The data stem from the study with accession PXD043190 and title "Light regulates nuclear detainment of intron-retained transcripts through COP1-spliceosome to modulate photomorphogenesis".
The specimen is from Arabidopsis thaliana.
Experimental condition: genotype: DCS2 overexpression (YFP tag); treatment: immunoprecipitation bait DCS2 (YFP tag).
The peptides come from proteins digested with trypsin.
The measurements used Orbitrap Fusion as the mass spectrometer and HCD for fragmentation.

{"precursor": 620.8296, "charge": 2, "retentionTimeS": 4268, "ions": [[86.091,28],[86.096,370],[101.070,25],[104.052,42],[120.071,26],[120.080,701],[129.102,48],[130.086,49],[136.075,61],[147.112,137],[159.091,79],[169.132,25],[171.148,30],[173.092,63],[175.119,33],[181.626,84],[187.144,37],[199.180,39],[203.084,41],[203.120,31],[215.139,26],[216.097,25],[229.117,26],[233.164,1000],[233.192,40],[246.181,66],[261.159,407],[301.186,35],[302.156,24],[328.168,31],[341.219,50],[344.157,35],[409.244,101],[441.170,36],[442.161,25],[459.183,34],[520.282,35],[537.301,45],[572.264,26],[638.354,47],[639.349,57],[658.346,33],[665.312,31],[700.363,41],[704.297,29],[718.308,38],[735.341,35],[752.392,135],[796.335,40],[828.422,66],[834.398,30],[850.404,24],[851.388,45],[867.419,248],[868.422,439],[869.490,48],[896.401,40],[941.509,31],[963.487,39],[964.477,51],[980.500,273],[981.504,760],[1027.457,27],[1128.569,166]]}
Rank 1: LFLDNTQYVK
Est. probability: 99%
Competing matches: none in contention
PTMs: none
Theoretical neutral mass: 1239.6499 Da
Precursor error: -4.3 ppm
Share of listed intensity explained: 56%
Cleavages seen: 8 of 9
Cleavage: one end was not made by the enzyme
Stretches of unproven order: L1-F2
Identified fragments: y1 147.112, y2 246.181, y3 409.244, y4 537.301, y5 638.354, y6 752.392, y7 867.419, y8 980.500, b2 261.159, y1-18 129.102, y1-17 130.086, a2 233.164, internal NT 216.097, internal LD 229.117, internal NTQ 344.157, internal DNTQ 459.183, Imm-L/I 86.096, Imm-Q 101.070, Imm-F 120.080, Imm-Y 136.075